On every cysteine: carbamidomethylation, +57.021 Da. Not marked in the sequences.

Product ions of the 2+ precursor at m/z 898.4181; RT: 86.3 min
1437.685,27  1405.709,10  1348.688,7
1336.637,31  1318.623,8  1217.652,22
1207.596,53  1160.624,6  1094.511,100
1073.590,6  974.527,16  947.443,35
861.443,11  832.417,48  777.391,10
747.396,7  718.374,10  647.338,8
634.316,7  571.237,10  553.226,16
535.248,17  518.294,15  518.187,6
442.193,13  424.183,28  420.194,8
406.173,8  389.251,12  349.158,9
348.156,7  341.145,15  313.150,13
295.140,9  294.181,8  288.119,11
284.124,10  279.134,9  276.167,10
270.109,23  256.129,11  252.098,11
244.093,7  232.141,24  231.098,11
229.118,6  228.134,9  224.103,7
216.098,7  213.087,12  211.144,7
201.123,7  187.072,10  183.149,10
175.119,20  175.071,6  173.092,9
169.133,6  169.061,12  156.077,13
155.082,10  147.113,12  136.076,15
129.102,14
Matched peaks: 175.12 [y1 +R] | 276.17 [y2 +T] | 389.25 [y3 +L] | 518.29 [y4 +E] | 647.34 [y5 +E] | 718.37 [y6 +A] | 832.42 [y7 +N] | 947.44 [y8 +D] | 1094.51 [y9 +F] | 1207.60 [y10 +I] | 1336.64 [y11 +E] | 1437.69 [y12 +T] | 187.07 [b2 +EG] | 288.12 [b3 +T] | 1318.62 [y11-H2O] | 169.06 [b2-H2O] | 270.11 [b3-H2O] | 341.15 [b4-H2O] | 442.19 [b5-H2O] | 571.24 [b6-H2O] | 155.08 [internal-TA-H2O] | 173.09 [internal-TA] | 213.09 [internal-TE-H2O] | 231.10 [internal-TE]
Likeliest peptide: EGTATEIFDNAEELTR [99%]
Modified residues: none; Calculated monoisotopic mass: 1794.8272 Da; Precursor mass error: -3.1 ppm; Share of listed intensity explained: 55%; Bond coverage: 14 of 15; Precursor neutral mass: 1794.822 Da

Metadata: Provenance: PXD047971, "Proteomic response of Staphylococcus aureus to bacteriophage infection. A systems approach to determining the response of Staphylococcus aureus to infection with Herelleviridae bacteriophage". Organism: Staphylococcus aureus. Conditions of this sample: strain: SA191REV (sequence type 239); material: cells; medium: LB. Enzyme: trypsin. Instrument | Q Exactive HF.